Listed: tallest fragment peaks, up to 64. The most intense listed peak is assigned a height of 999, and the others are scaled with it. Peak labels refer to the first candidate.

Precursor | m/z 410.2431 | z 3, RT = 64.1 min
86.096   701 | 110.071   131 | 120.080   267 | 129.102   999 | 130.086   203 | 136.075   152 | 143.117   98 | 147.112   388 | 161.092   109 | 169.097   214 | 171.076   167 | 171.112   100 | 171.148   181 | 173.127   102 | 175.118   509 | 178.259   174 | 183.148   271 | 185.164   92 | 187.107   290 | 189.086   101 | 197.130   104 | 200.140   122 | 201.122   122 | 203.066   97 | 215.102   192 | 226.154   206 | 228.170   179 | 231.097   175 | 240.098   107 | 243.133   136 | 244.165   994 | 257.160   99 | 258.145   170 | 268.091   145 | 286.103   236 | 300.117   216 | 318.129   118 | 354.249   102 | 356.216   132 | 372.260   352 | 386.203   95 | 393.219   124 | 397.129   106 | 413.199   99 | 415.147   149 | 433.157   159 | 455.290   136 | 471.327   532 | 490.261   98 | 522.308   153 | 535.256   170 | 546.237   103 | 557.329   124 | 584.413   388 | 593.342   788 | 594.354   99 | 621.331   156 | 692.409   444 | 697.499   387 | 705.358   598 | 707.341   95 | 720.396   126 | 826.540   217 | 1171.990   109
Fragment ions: 147.112 y1 +K; 244.165 y2 +P; 372.260 y3 +K; 471.327 y4 +V; 584.413 y5 +I; 697.499 y6 +L; 826.540 y7 +E; 215.102 b2 +VD; 129.102 y1-H2O; 130.086 y1-NH3; 226.154 y2-H2O; 354.249 y3-H2O; 455.290 y8-H2O²⁺; 187.107 a2; 300.117 internal STE-H2O; 318.129 internal STE; 356.216 internal ELI; 433.157 internal DSTE; 86.096 immonium L/I
Sequence: VDSTELIVKPK
Match probability: 0.99
Modified residues: none
Precursor mass error: +0.0 ppm
Share of listed intensity explained: 46%
Cleavages seen: 8 of 10
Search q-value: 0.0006
Residues whose order the peaks leave open: V1-D2, S3-T4

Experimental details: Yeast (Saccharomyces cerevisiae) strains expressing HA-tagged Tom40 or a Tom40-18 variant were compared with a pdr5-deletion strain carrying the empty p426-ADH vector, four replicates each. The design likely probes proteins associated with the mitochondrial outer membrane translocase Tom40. Conditions of this sample: organism: Saccharomyces cerevisiae. The digestion used trypsin. Fragmented by HCD.